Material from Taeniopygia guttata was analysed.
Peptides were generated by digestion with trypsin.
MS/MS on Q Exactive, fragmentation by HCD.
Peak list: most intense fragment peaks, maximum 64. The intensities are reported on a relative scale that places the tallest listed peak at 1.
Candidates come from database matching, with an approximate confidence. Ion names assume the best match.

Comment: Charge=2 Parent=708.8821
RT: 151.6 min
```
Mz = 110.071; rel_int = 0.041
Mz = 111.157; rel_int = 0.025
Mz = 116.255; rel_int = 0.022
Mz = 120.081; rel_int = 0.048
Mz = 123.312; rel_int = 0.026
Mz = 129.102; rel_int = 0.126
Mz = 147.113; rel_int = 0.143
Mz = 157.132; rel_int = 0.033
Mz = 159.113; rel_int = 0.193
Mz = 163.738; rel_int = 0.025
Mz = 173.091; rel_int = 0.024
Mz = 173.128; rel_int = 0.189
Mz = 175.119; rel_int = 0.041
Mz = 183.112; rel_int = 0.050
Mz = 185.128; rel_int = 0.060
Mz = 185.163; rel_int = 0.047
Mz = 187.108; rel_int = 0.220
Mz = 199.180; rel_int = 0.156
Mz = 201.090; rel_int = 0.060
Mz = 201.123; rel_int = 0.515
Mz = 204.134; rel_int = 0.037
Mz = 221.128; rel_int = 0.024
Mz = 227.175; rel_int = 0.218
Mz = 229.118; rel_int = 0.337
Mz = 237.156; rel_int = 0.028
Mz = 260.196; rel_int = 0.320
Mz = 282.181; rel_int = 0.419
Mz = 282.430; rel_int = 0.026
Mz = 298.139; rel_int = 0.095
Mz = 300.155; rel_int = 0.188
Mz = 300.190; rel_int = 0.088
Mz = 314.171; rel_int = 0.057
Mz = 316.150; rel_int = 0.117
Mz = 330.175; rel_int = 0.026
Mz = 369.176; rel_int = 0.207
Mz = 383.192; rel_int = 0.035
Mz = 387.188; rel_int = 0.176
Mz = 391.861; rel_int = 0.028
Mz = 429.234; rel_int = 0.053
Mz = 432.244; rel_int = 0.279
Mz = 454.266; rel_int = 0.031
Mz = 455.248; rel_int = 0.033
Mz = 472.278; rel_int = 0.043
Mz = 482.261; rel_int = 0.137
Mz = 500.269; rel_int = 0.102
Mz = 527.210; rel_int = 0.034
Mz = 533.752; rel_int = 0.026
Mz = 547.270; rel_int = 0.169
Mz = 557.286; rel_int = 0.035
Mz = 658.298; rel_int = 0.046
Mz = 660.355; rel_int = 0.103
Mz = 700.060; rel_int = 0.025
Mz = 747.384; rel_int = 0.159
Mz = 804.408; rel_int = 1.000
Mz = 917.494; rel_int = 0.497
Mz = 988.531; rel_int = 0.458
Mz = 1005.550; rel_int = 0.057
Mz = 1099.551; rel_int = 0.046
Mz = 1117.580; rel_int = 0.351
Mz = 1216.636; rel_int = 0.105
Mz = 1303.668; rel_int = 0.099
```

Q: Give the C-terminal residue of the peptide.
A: Lysine, K.

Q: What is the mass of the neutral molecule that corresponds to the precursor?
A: It is 1415.750 Da, since (m/z − 1.00728) × 2 gives that value.

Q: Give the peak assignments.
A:
m/z 147.113: y1 +K
m/z 260.196: y2 +L
m/z 432.244: y4 +GD
m/z 547.270: y5 +D
m/z 660.355: y6 +L
m/z 747.384: y7 +S
m/z 804.408: y8 +G
m/z 917.494: y9 +L
m/z 988.531: y10 +A
m/z 1117.580: y11 +E
m/z 1216.636: y12 +V
m/z 1303.668: y13 +S
m/z 201.123: b2 +LS
m/z 300.190: b3 +V
m/z 429.234: b4 +E
m/z 500.269: b5 +A
m/z 129.102: y1-H2O
m/z 1099.551: y11-H2O
m/z 183.112: b2-H2O
m/z 282.181: b3-H2O
m/z 482.261: b5-H2O
m/z 173.128: a2
m/z 472.278: a5
m/z 157.132: internal AL-CO
m/z 159.113: internal SV-CO
m/z 185.128: internal AL
m/z 187.108: internal SV
m/z 229.118: internal VE
m/z 298.139: internal SVE-H2O
m/z 300.155: internal VEA
m/z 314.171: internal EAL
m/z 316.150: internal SVE
m/z 387.188: internal SVEA

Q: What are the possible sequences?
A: LSVEALGSLDGDLK
Confidence: almost certain

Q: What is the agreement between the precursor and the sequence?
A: By calculation the m/z is 708.8827, which means an error of -0.8 ppm.